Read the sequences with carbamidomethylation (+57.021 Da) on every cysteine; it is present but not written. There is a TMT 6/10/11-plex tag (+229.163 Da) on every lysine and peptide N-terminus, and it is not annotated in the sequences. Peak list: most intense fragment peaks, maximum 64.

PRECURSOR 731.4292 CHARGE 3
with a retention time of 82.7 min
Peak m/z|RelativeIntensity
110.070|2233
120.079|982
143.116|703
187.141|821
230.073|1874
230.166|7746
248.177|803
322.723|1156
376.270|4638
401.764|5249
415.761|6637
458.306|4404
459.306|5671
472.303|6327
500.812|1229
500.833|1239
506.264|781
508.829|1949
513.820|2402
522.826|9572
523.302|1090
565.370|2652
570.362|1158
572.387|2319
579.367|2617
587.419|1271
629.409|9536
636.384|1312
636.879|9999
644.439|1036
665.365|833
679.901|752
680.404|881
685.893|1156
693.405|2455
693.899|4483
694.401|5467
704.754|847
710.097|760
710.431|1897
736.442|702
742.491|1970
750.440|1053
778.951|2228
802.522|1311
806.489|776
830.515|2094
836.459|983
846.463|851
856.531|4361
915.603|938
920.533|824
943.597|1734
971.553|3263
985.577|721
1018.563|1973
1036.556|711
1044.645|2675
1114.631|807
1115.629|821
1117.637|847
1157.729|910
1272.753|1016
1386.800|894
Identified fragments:
376.270: y(1)
523.302: y(2)
636.384: y(3)
693.405: y(4)
806.489: y(5)
920.533: y(6)
587.419: b(1)
644.439: b(2)
322.723: b(2)^2+
830.515: b(3)
415.761: b(3)^2+
943.597: b(4)
472.303: b(4)^2+
1044.645: b(5)
522.826: b(5)^2+
1157.729: b(6)
579.367: b(6)^2+
1272.753: b(7)
636.879: b(7)^2+
1386.800: b(8)
693.899: b(8)^2+
750.440: b(9)^2+
778.951: b(10)^2+
459.306: y(2)-64
572.387: y(3)-64
629.409: y(4)-64
742.491: y(5)-64
856.531: y(6)-64
971.553: y(7)-64
513.820: b(5)-18^2+
570.362: b(6)-18^2+
802.522: a(3)
915.603: a(4)
710.097: parent-64^3+
230.073: int(N(+0.98)N)
230.166: intact tag
694.401: b(8)^2+ isotope
710.431: parent-64^3+ isotope
Putative IDs:
#1 KGWLTIN(+0.98)NIGIM(+15.99)K, probability 0.99
Mods: deamidation on N7 and oxidation on M12 | Formula: C92[13C]12H173N20[15N]3O25S | Mass error: -15.9 ppm | Matched intensity: 77% | Backbone bonds with an ion: 12 of 12 | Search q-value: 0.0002 | Protein's organism: Mus musculus | Observed mass: 2191.266 Da | Order not shown by the fragments: none

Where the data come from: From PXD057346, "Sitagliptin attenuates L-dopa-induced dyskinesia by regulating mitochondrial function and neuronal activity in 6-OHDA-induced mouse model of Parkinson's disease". Derived from Mus musculus. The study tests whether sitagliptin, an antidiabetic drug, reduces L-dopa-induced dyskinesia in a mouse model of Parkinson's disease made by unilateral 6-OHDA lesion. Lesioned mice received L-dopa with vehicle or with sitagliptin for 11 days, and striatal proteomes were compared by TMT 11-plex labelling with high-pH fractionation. The sample: run type: fraction series; material: striatum; mixed conditions: vehicle + L-dopa and sitagliptin + L-dopa; fraction: fraction 07. Digestion enzyme: trypsin. Tandem mass spectra were obtained on Orbitrap Exploris 240 by means of HCD fragmentation.